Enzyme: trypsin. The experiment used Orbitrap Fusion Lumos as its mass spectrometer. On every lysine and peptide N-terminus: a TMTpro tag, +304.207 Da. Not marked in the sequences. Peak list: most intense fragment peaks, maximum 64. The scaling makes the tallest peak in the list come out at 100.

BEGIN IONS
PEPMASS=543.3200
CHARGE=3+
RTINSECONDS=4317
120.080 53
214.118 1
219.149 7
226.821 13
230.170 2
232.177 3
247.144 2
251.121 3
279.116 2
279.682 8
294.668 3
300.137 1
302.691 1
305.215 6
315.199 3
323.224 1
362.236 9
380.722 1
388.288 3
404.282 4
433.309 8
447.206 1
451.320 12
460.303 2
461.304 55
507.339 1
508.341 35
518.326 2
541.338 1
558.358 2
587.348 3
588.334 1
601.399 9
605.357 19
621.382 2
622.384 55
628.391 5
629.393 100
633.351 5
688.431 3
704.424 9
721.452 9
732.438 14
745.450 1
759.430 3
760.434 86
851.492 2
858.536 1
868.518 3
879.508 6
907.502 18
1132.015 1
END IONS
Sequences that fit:
#1 GVPAMFVNGK | 99%
Calculated monoisotopic mass: 1626.9413 Da
Share of listed intensity explained: 88%
Backbone bonds with an ion: 9 of 9
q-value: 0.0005
Neutral mass: 1626.938 Da
Order not shown by the fragments: none
What each peak is: 120.080: imm. F | 214.118: internal-VN | 219.149: internal-FV-CO | 247.144: internal-FV | 251.121: internal-MF-CO | 279.116: internal-MF | 300.137: internal-PAM | 305.215: intact tag | 362.236: b(1) | 433.309: a(2) | 447.206: internal-PAMF | 451.320: y(1) | 461.304: b(2) | 508.341: y(2) | 558.358: b(3) | 601.399: a(4) | 605.357: y(3)-NH3 | 622.384: y(3) | 629.393: b(4) | 704.424: y(4)-NH3 | 721.452: y(4) | 732.438: a(5) | 760.434: b(5) | 851.492: y(5)-NH3 | 868.518: y(5) | 879.508: a(6) | 907.502: b(6)